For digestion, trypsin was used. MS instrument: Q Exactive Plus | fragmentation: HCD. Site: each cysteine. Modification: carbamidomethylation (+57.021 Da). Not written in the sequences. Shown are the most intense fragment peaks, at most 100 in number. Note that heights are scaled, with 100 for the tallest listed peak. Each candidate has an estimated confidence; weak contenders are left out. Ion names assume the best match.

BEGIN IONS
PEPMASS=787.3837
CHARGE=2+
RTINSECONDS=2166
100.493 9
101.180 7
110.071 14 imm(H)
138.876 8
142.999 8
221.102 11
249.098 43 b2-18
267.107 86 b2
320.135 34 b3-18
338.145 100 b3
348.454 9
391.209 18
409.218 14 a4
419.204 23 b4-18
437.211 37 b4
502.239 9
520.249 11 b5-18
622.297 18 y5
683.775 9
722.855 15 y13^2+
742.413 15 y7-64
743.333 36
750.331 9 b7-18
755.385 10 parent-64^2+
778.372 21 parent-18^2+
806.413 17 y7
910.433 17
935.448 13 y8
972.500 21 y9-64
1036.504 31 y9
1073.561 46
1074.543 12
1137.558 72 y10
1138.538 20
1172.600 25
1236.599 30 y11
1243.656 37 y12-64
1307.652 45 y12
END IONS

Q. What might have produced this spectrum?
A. {"EHAVTTEAITQM(ox)AR": 0.99}

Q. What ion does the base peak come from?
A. Assignment for m/z 338.145: b3, i.e. the first 3 residues (EHA), charge 1+.